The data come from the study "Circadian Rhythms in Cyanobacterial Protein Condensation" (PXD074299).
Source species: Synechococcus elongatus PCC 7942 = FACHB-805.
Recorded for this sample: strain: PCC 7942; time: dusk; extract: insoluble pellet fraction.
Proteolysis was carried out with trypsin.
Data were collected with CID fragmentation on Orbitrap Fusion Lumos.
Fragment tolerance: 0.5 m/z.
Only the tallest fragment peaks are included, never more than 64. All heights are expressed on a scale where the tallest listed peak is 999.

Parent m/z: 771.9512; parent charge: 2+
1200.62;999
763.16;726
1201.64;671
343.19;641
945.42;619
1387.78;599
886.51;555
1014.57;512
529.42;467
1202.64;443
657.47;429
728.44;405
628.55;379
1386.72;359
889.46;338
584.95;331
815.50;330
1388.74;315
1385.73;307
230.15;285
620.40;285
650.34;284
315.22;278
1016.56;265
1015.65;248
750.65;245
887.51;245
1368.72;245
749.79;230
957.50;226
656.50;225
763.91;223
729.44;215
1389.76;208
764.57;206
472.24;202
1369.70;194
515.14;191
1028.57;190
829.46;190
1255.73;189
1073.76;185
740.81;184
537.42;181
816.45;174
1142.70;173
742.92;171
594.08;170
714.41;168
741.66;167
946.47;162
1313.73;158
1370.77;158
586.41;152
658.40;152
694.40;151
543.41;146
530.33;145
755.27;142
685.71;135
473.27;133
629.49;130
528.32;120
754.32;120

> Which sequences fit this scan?
- (tmt)-LWQATQANLLR (confidence 99%)

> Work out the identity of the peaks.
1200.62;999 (y10)
763.16;726 (prec-H2O++)
1201.64;671 (y10 isotope)
343.19;641 (b1)
945.42;619 (?)
1387.78;599 (?)
886.51;555 (y8)
1014.57;512 (y9)
529.42;467 (b2)
1202.64;443 (?)
657.47;429 (b3)
728.44;405 (b4)
628.55;379 (?)
1386.72;359 (?)
889.46;338 (?)
584.95;331 (?)
815.50;330 (y7)
1388.74;315 (?)
1385.73;307 (?)
230.15;285 (?)
620.40;285 (?)
650.34;284 (?)
315.22;278 (a1)
1016.56;265 (?)
1015.65;248 (y9 isotope)
750.65;245 (?)
887.51;245 (y8 isotope)
1368.72;245 (b10)
749.79;230 (?)
957.50;226 (b6)
656.50;225 (?)
763.91;223 (?)
729.44;215 (b4 isotope)
1389.76;208 (?)
764.57;206 (?)
472.24;202 (?)
1369.70;194 (b10 isotope)
515.14;191 (?)
1028.57;190 (b7)
829.46;190 (b5)
1255.73;189 (b9)
1073.76;185 (?)
740.81;184 (?)
537.42;181 (?)
816.45;174 (y7 isotope)
1142.70;173 (b8)
742.92;171 (?)
594.08;170 (?)
714.41;168 (y6)
741.66;167 (?)
946.47;162 (?)
1313.73;158 (?)
1370.77;158 (?)
586.41;152 (y5)
658.40;152 (b3 isotope)
694.40;151 (?)
543.41;146 (?)
530.33;145 (b2 isotope)
755.27;142 (?)
685.71;135 (?)
473.27;133 (?)
629.49;130 (?)
528.32;120 (?)
754.32;120 (?)